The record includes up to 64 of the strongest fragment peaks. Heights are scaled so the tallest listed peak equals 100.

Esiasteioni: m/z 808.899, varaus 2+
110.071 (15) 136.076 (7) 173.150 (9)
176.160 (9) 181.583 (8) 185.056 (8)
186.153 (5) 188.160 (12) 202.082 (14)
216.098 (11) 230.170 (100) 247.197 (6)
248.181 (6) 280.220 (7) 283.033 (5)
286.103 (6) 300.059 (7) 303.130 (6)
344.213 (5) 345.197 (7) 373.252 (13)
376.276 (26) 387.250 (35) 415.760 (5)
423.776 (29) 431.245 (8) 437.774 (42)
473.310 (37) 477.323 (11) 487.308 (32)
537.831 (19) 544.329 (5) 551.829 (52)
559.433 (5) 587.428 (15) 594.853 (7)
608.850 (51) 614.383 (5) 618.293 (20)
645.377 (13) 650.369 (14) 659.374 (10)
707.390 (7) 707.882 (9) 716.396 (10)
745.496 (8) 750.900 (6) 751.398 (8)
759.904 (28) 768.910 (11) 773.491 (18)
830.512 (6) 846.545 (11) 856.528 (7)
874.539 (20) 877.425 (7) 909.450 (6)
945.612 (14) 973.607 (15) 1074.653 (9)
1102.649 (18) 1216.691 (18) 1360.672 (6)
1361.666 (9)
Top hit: (+229.16)-K(+229.16)GETVENTNS(+79.97)
Certainty: 95%
Monoisotopic mass: 1615.7860 Da | Cleavages seen: 8 of 9 | Organism: Plasmodium falciparum | Neutral mass: 1615.783 Da
Interpreted peaks:
y2-H3PO4 202.082
tag ion 230.170
y2-NH3 283.033
y2 300.059
y3-H3PO4 303.130
b5++ 487.308
b6++ 551.829
a1 559.433
b1 587.428
b7++ 608.850
b8-H2O++ 650.369
b8++ 659.374
b9-H2O++ 707.390
b9-NH3++ 707.882
b9++ 716.396
a3 745.496
parent-H3PO4++ 759.904
b3 773.491
a4 846.545
b4-H2O 856.528
b4 874.539
a5 945.612
b5 973.607
a6 1074.653
b6 1102.649
b7 1216.691

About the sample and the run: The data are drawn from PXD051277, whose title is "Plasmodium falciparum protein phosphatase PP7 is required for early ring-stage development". This one is from Plasmodium falciparum 3D7. The protease here was trypsin. Peptides were fragmented with HCD and the spectra were recorded on Orbitrap Eclipse.